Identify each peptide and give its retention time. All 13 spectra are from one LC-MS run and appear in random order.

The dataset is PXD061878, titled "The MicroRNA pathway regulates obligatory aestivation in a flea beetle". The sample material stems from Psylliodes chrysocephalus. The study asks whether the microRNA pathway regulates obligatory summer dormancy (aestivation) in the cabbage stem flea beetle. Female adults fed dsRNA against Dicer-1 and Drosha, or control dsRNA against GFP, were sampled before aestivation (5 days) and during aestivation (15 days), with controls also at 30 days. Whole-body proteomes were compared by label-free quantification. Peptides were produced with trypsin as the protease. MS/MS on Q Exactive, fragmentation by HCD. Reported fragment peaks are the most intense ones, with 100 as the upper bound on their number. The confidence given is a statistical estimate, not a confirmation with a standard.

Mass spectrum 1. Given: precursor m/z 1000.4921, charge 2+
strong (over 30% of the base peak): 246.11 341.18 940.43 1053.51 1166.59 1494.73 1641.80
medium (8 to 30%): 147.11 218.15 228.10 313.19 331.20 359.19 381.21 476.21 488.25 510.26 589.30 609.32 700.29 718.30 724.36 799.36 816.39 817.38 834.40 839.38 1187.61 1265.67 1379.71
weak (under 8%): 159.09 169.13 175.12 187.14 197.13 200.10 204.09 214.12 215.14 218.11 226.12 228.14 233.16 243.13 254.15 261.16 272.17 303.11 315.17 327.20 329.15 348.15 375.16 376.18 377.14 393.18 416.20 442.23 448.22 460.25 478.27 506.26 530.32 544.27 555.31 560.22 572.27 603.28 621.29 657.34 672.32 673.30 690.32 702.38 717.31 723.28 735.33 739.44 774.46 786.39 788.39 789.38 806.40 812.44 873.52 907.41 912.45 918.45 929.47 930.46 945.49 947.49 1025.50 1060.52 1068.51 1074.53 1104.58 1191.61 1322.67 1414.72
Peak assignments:
147.11 → y(1)
218.15 → y(2)
381.21 → y(3)
510.26 → y(4)
609.32 → y(5)
724.36 → y(6)
839.38 → y(7)
940.43 → y(8)
1053.51 → y(9)
1166.59 → y(10)
1265.67 → y(11)
1379.71 → y(12)
1494.73 → y(13)
1641.80 → y(14)
246.11 → b(3)
359.19 → b(4)
506.26 → b(5)
621.29 → b(6)
735.33 → b(7)
834.40 → b(8)
947.49 → b(9)
228.10 → b(3)-H2O
341.18 → b(4)-H2O
488.25 → b(5)-H2O
603.28 → b(6)-H2O
717.31 → b(7)-H2O
718.30 → b(7)-NH3
816.39 → b(8)-H2O
817.38 → b(8)-NH3
929.47 → b(9)-H2O
930.46 → b(9)-NH3
218.11 → a(3)
331.20 → a(4)
478.27 → a(5)
187.14 → int. TI-CO
197.13 → int. TI-H2O
214.12 → int. NV
215.14 → int. TI
233.16 → int. IF-CO
261.16 → int. IF
327.20 → int. NVL
329.15 → int. DNV
376.18 → int. IFD
377.14 → int. FDN
442.23 → int. DNVL
476.21 → int. FDNV
Sequence: SGTIFDNVLITDDVEYAK
Estimated probability: 0.99
Recorded at 73.2 min

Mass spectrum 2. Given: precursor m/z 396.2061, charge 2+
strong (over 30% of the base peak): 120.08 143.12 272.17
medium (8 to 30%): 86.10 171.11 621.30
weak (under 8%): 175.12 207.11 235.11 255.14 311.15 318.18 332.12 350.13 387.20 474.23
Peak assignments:
175.12 → y(1)
272.17 → y(2)
387.20 → y(3)
474.23 → y(4)
621.30 → y(5)
311.15 → y(5)++
171.11 → b(2)
318.18 → b(3)
255.14 → y(2)-NH3
143.12 → a(2)
207.11 → int. FS-CO
235.11 → int. FS
332.12 → int. FSD-H2O
350.13 → int. FSD
86.10 → imm L/I
120.08 → imm F
Sequence: GLFSDPR
Estimated probability: 0.99
Recorded at 26.3 min

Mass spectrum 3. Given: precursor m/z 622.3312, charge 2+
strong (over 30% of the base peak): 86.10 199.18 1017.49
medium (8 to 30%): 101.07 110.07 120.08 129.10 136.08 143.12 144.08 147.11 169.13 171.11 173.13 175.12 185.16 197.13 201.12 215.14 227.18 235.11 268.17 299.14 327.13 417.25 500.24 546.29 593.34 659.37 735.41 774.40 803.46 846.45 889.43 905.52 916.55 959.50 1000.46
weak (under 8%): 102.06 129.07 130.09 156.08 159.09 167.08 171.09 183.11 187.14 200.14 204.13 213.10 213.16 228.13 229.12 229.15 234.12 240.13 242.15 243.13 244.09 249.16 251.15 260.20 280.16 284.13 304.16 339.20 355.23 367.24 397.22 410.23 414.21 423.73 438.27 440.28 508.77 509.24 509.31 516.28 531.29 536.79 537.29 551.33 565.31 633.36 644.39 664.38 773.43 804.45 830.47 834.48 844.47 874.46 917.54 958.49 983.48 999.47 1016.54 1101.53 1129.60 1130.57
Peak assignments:
175.12 → y(1)
304.16 → y(2)
417.25 → y(3)
546.29 → y(4)
659.37 → y(5)
774.40 → y(6)
889.43 → y(7)
1017.49 → y(8)
509.24 → y(8)++
1130.57 → y(9)
227.18 → b(2)
355.23 → b(3)
999.47 → y(8)-H2O
1000.46 → y(8)-NH3
500.24 → y(8)-H2O++
199.18 → a(2)
86.10 → imm L/I
101.07 → imm Q
102.06 → imm E
Sequence: LLQDDLEIER
Estimated probability: 0.99
Recorded at 42.7 min

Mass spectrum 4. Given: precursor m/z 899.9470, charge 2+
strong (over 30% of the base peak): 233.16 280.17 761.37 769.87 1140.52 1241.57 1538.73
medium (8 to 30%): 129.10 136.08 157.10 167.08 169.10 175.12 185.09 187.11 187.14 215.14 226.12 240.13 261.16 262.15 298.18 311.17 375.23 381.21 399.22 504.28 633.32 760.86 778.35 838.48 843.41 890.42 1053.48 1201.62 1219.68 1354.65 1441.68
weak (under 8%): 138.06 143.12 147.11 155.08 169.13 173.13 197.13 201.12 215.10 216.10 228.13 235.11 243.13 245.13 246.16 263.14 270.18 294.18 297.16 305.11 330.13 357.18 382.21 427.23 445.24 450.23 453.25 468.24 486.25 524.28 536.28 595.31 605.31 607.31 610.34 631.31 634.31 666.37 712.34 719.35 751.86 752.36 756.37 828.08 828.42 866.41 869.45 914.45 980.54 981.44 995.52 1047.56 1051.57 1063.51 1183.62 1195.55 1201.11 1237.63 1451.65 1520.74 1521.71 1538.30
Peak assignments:
175.12 → y(1)
262.15 → y(2)
375.23 → y(3)
504.28 → y(4)
633.32 → y(5)
761.37 → y(6)
890.42 → y(7)
1053.48 → y(8)
1140.52 → y(9)
1241.57 → y(10)
1354.65 → y(11)
1441.68 → y(12)
1538.73 → y(13)
769.87 → y(13)++
843.41 → y(14)++
261.16 → b(2)
445.24 → b(4)
712.34 → y(12)-H2O++
1521.71 → y(13)-NH3
760.86 → y(13)-H2O++
427.23 → b(4)-H2O
233.16 → a(2)
157.10 → int. PS-CO
167.08 → int. PS-H2O
173.13 → int. SL-CO
185.09 → int. PS
187.14 → int. LT-CO
197.13 → int. LT-H2O
201.12 → int. SL
215.14 → int. LT
243.13 → int. EL
245.13 → int. FP
280.17 → int. PSL-H2O
298.18 → int. PSL
399.22 → int. PSLT
486.25 → int. PSLTS
136.08 → imm Y
Sequence: IFPSLTSYEQEELSR
Estimated probability: 0.99
Recorded at 56.8 min

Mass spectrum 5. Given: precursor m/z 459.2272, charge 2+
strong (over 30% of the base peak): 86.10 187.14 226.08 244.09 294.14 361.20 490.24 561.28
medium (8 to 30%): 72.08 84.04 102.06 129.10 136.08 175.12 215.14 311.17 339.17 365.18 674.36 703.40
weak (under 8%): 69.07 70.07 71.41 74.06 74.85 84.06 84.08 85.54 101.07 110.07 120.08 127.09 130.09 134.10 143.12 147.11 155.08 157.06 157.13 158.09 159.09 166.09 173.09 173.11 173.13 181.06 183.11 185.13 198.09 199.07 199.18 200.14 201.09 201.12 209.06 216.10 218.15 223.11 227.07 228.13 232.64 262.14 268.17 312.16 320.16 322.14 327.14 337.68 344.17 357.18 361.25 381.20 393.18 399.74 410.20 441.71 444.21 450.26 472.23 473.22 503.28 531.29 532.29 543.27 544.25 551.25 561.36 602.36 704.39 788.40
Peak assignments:
175.12 → y(1)
361.20 → y(2)
490.24 → y(3)
561.28 → y(4)
674.36 → y(5)
337.68 → y(5)++
788.40 → y(6)
244.09 → b(2)
357.18 → b(3)
158.09 → y(1)-NH3
344.17 → y(2)-NH3
472.23 → y(3)-H2O
473.22 → y(3)-NH3
543.27 → y(4)-H2O
544.25 → y(4)-NH3
226.08 → b(2)-H2O
227.07 → b(2)-NH3
339.17 → b(3)-H2O
410.20 → b(4)-H2O
102.06 → a(1)
216.10 → a(2)
157.13 → int. IA-CO
173.09 → int. AE-CO
185.13 → int. IA
200.14 → int. NI-CO
201.09 → int. AE
228.13 → int. NI
84.04 → imm E-H2O
86.10 → imm L/I
159.09 → imm W
Sequence: ENIAEWR
Estimated probability: 0.99
Recorded at 25.6 min

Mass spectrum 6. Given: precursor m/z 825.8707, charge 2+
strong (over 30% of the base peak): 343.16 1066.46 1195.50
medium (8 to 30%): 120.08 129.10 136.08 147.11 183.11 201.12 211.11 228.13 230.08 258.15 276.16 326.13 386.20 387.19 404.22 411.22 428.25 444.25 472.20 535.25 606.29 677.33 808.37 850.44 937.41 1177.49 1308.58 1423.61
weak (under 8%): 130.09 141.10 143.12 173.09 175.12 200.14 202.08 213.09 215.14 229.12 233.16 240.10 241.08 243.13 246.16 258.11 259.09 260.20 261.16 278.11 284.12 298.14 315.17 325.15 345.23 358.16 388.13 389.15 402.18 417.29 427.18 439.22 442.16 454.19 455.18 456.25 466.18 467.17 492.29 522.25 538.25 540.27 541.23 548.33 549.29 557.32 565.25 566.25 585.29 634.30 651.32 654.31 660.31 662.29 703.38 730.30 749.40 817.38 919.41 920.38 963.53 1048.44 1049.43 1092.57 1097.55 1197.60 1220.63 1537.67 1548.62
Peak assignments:
147.11 → y(1)
276.16 → y(2)
404.22 → y(3)
535.25 → y(4)
606.29 → y(5)
677.33 → y(6)
808.37 → y(7)
937.41 → y(8)
1066.46 → y(9)
1195.50 → y(10)
1308.58 → y(11)
1423.61 → y(12)
1537.67 → y(13)
228.13 → b(2)
343.16 → b(3)
456.25 → b(4)
585.29 → b(5)
129.10 → y(1)-H2O
130.09 → y(1)-NH3
258.15 → y(2)-H2O
386.20 → y(3)-H2O
387.19 → y(3)-NH3
919.41 → y(8)-H2O
920.38 → y(8)-NH3
1048.44 → y(9)-H2O
1049.43 → y(9)-NH3
1177.49 → y(10)-H2O
211.11 → b(2)-NH3
325.15 → b(3)-H2O
326.13 → b(3)-NH3
439.22 → b(4)-NH3
200.14 → a(2)
315.17 → a(3)
428.25 → a(4)
201.12 → int. DL-CO
202.08 → int. ND-CO
215.14 → int. LE-CO
229.12 → int. DL
230.08 → int. ND
240.10 → int. QE-H2O
241.08 → int. EE-H2O
243.13 → int. LE
258.11 → int. QE
259.09 → int. EE
358.16 → int. DLE
388.13 → int. EEE
389.15 → int. MQE
402.18 → int. AAMQ
472.20 → int. NDLE
Sequence: LNDLEEEMAAMQEK
Estimated probability: 0.99
Recorded at 50.0 min

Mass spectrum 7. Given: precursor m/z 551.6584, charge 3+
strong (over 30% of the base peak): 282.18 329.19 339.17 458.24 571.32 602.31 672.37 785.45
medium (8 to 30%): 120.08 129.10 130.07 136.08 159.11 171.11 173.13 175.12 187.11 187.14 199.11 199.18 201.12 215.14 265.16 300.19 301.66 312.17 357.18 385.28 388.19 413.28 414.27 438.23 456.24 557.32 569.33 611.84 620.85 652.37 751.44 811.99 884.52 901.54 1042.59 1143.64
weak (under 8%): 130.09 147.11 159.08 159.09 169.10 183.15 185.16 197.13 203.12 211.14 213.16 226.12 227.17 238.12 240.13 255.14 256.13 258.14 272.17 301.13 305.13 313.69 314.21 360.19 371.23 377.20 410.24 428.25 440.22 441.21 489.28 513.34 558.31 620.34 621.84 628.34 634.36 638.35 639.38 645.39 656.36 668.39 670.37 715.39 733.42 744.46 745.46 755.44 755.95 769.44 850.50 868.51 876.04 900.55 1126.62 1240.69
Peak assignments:
175.12 → y(1)
272.17 → y(2)
329.19 → y(3)
458.24 → y(4)
571.32 → y(5)
672.37 → y(6)
785.45 → y(7)
884.52 → y(8)
1042.59 → y(10)
1143.64 → y(11)
1240.69 → y(12)
620.85 → y(12)++
187.11 → b(2)
300.19 → b(3)
413.28 → b(4)
668.39 → b(7)
769.44 → b(8)
868.51 → b(9)
255.14 → y(2)-NH3
312.17 → y(3)-NH3
440.22 → y(4)-H2O
441.21 → y(4)-NH3
611.84 → y(12)-H2O++
169.10 → b(2)-H2O
282.18 → b(3)-H2O
751.44 → b(8)-H2O
850.50 → b(9)-H2O
159.11 → a(2)
385.28 → a(4)
159.08 → int. TG
171.11 → int. PT-CO
173.13 → int. SL-CO
183.15 → int. IP-CO
185.16 → int. VI-CO
187.14 → int. IT-CO
197.13 → int. IT-H2O
199.11 → int. PT
199.18 → int. LI-CO
201.12 → int. SL
211.14 → int. IP
213.16 → int. VI
215.14 → int. IT
227.17 → int. LI
238.12 → int. PTG-H2O
240.13 → int. GTV-H2O
256.13 → int. PTG
258.14 → int. GTV
314.21 → int. SLI
357.18 → int. PTGT
456.24 → int. PTGTV
569.33 → int. PTGTVI
Sequence: VSLIPTGTVITIEGPR
Estimated probability: 0.99
Recorded at 66.9 min

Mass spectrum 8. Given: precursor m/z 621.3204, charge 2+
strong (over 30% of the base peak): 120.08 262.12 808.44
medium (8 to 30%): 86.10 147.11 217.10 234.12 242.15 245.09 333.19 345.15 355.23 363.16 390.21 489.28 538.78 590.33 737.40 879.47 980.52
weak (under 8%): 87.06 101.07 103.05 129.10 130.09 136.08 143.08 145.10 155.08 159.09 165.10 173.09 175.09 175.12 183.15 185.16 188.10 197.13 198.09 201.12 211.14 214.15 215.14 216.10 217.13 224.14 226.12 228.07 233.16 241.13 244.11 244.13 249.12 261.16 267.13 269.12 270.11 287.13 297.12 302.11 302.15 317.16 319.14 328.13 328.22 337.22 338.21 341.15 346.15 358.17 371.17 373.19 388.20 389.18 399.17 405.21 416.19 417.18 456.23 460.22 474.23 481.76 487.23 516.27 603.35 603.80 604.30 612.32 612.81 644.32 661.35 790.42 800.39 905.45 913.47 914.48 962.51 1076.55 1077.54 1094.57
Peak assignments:
147.11 → y(1)
333.19 → y(2)
390.21 → y(3)
489.28 → y(4)
590.33 → y(5)
737.40 → y(6)
808.44 → y(7)
879.47 → y(8)
980.52 → y(9)
1094.57 → y(10)
262.12 → b(2)
363.16 → b(3)
129.10 → y(1)-H2O
130.09 → y(1)-NH3
373.19 → y(3)-NH3
962.51 → y(9)-H2O
481.76 → y(9)-H2O++
1076.55 → y(10)-H2O
538.78 → y(10)-H2O++
244.11 → b(2)-H2O
245.09 → b(2)-NH3
345.15 → b(3)-H2O
416.19 → b(4)-H2O
417.18 → b(4)-NH3
487.23 → b(5)-H2O
234.12 → a(2)
612.32 → p-H2O++
612.81 → p-NH3++
143.08 → int. AA
145.10 → int. TA-CO
155.08 → int. TA-H2O
173.09 → int. TA
188.10 → int. NT-CO
198.09 → int. NT-H2O
201.12 → int. TV
216.10 → int. NT
226.12 → int. TAA-H2O
244.13 → int. TAA
249.12 → int. FT
269.12 → int. NTA-H2O
287.13 → int. NTA
358.17 → int. NTAA
405.21 → int. FTVG
87.06 → imm N
120.08 → imm F
159.09 → imm W
Sequence: FNTAAFTVGWK
Estimated probability: 0.99
Recorded at 52.4 min

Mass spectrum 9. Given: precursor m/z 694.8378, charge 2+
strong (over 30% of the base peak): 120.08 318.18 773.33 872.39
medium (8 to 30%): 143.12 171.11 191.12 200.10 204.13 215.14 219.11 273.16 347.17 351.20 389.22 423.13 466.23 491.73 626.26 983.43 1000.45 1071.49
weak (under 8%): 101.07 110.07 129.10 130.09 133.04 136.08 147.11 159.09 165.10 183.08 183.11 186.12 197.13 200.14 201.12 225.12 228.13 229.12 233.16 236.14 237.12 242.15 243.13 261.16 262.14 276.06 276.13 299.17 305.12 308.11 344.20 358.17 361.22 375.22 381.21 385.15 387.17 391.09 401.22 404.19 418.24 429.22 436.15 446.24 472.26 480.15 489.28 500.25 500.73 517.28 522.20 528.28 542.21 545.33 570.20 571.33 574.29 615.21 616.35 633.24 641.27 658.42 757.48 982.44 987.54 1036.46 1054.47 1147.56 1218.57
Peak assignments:
147.11 → y(1)
204.13 → y(2)
351.20 → y(3)
466.23 → y(4)
626.26 → y(5)
773.33 → y(6)
387.17 → y(6)++
872.39 → y(7)
1000.45 → y(8)
500.73 → y(8)++
1071.49 → y(9)
1218.57 → y(10)
171.11 → b(2)
318.18 → b(3)
389.22 → b(4)
517.28 → b(5)
616.35 → b(6)
129.10 → y(1)-H2O
130.09 → y(1)-NH3
186.12 → y(2)-H2O
982.44 → y(8)-H2O
983.43 → y(8)-NH3
491.73 → y(8)-H2O++
1054.47 → y(9)-NH3
500.25 → b(5)-NH3
143.12 → a(2)
361.22 → a(4)
489.28 → a(5)
191.12 → int. FA-CO
200.10 → int. AQ
200.14 → int. QV-CO
219.11 → int. FA
228.13 → int. QV
233.16 → int. LF-CO
261.16 → int. LF
276.06 → int. C[Carbamidomethyl]D
299.17 → int. AQV
308.11 → int. FC[Carbamidomethyl]
347.17 → int. FAQ
423.13 → int. FC[Carbamidomethyl]D
446.24 → int. FAQV
480.15 → int. C[Carbamidomethyl]DFG
522.20 → int. VFC[Carbamidomethyl]D
570.20 → int. FC[Carbamidomethyl]DF
101.07 → imm Q
120.08 → imm F
133.04 → imm C(cam)
Sequence: GLFAQVFC[Carbamidomethyl]DFGK
Estimated probability: 0.99
Recorded at 72.0 min

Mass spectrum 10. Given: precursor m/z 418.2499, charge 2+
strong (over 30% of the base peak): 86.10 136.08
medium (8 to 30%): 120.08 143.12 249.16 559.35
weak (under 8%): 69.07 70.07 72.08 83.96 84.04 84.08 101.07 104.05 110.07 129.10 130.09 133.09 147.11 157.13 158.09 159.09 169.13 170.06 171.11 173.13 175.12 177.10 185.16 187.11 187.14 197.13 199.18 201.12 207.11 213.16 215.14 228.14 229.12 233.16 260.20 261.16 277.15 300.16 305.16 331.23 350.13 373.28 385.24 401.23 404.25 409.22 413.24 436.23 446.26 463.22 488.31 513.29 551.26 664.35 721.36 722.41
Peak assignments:
147.11 → y(1)
260.20 → y(2)
331.23 → y(3)
446.26 → y(4)
559.35 → y(5)
277.15 → b(2)
129.10 → y(1)-H2O
130.09 → y(1)-NH3
249.16 → a(2)
201.12 → int. ID-CO
229.12 → int. ID
300.16 → int. IDA
413.24 → int. IIDA
84.08 → imm K-NH3
86.10 → imm L/I
136.08 → imm Y
Sequence: YIIDAIK
Estimated probability: 0.95
Recorded at 35.9 min

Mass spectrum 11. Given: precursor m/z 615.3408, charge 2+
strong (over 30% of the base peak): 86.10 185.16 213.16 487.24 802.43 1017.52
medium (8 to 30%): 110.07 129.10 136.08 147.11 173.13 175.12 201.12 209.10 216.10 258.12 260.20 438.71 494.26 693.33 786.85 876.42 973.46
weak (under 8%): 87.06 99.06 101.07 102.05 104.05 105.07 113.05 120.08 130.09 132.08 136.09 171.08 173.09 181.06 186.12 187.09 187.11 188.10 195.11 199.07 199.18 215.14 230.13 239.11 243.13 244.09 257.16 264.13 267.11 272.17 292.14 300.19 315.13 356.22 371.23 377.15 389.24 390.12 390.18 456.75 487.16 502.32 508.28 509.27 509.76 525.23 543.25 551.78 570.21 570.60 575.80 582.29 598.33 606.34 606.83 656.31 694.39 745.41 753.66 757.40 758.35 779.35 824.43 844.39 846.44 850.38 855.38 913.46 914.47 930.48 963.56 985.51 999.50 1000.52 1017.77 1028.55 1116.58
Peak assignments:
147.11 → y(1)
260.20 → y(2)
389.24 → y(3)
502.32 → y(4)
745.41 → y(6)
802.43 → y(7)
930.48 → y(8)
1017.52 → y(9)
509.27 → y(9)++
1116.58 → y(10)
213.16 → b(2)
300.19 → b(3)
129.10 → y(1)-H2O
130.09 → y(1)-NH3
371.23 → y(3)-H2O
913.46 → y(8)-NH3
456.75 → y(8)-H2O++
999.50 → y(9)-H2O
185.16 → a(2)
606.34 → p-H2O++
606.83 → p-NH3++
187.11 → int. VS
188.10 → int. SQ-CO
215.14 → int. LE-CO
216.10 → int. SQ
243.13 → int. LE
244.09 → int. EN
315.13 → int. QGE
356.22 → int. LEL
86.10 → imm L/I
87.06 → imm N
101.07 → imm Q
102.05 → imm E
Sequence: IVSQGENLELK
Estimated probability: 0.99
Recorded at 26.0 min

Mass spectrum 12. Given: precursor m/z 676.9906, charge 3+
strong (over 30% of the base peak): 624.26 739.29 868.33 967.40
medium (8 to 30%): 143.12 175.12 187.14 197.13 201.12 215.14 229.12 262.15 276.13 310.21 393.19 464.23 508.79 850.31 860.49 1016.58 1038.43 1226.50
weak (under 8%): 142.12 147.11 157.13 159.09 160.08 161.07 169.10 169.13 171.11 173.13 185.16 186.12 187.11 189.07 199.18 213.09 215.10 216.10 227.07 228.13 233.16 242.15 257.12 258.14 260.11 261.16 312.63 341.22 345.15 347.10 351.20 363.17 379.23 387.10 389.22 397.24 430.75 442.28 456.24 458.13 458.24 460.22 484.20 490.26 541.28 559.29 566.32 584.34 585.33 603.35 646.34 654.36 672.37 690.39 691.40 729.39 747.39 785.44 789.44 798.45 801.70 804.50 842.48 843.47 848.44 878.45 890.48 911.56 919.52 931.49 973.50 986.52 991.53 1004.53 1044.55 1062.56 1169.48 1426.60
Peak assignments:
175.12 → y(1)
262.15 → y(2)
393.19 → y(3)
464.23 → y(4)
624.26 → y(5)
312.63 → y(5)++
739.29 → y(6)
868.33 → y(7)
967.40 → y(8)
484.20 → y(8)++
1038.43 → y(9)
1169.48 → y(10)
1226.50 → y(11)
1426.60 → y(13)
215.14 → b(2)
603.35 → b(5)
860.49 → b(8)
991.53 → b(9)
1062.56 → b(10)
850.31 → y(7)-H2O
197.13 → b(2)-H2O
310.21 → b(3)-H2O
585.33 → b(5)-H2O
672.37 → b(6)-H2O
842.48 → b(8)-H2O
1044.55 → b(10)-H2O
187.14 → a(2)
143.12 → int. LG-CO
161.07 → int. GM-CO
171.11 → int. LG
173.13 → int. SL-CO
189.07 → int. GM
201.12 → int. SL
216.10 → int. QS
229.12 → int. VE
233.16 → int. IF-CO
258.14 → int. SLG
260.11 → int. GMA
261.16 → int. IF
276.13 → int. FQ
345.15 → int. FQS-H2O
347.10 → int. DC[Carbamidomethyl]A
363.17 → int. FQS
490.26 → int. TIFQ
Sequence: ITIFQSLGMAVEDC[Carbamidomethyl]AMSR
Estimated probability: 0.99
Recorded at 77.8 min

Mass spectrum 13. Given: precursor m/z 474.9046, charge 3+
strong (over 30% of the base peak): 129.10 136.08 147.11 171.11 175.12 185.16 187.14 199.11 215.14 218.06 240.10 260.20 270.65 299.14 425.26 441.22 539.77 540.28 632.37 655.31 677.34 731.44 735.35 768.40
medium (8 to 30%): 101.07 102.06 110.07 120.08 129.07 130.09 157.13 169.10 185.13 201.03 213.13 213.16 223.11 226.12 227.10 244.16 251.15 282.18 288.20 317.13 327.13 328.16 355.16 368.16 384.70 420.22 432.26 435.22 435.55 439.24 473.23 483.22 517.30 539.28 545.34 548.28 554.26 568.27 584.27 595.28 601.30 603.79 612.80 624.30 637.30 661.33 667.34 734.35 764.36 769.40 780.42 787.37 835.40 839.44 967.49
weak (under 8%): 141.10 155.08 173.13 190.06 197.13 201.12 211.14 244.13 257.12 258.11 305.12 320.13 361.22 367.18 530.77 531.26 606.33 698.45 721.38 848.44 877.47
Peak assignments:
175.12 → y(1)
288.20 → y(2)
425.26 → y(3)
213.13 → y(3)++
540.28 → y(4)
270.65 → y(4)++
328.16 → y(5)++
384.70 → y(6)++
839.44 → y(7)
420.22 → y(7)++
967.49 → y(8)
548.28 → y(9)++
612.80 → y(10)++
661.33 → y(11)++
441.22 → y(11)+++
199.11 → b(2)
584.27 → b(5)
655.31 → b(6)
768.40 → b(7)
539.28 → y(9)-H2O++
539.77 → y(9)-NH3++
603.79 → y(10)-H2O++
637.30 → b(6)-H2O
171.11 → a(2)
355.16 → int. PEQ
483.22 → int. PEQQ
554.26 → int. PEQQA
667.34 → int. PEQQAL
101.07 → imm Q
102.06 → imm E
110.07 → imm H
Sequence: TPEQQALDDHLR
Estimated probability: 0.99
Recorded at 22.0 min